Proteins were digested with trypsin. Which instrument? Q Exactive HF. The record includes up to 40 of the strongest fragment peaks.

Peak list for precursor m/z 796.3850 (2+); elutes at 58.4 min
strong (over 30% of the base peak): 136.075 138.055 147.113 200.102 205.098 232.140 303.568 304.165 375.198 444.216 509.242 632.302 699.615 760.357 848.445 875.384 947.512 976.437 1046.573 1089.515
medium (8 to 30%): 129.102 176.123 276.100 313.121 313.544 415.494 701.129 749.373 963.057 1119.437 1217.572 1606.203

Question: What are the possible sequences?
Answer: GFVAQLTDGATSPDGR, 90%

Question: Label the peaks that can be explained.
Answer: 232.14 = y2 | 444.22 = y4 | 632.30 = y6 | 760.36 = y8 | 875.38 = y9 | 976.44 = y10 | 1089.52 = y11 | 1217.57 = y12 | 205.10 = b2 | 304.17 = b3 | 375.20 = b4 | 200.10 = AQ internal
Probably mixed in: AM[+15.9949]GAAQVVVTDLSASR [z=2] - 276.10 = b3 | 749.37 = y7 | 848.45 = y8 | 947.51 = y9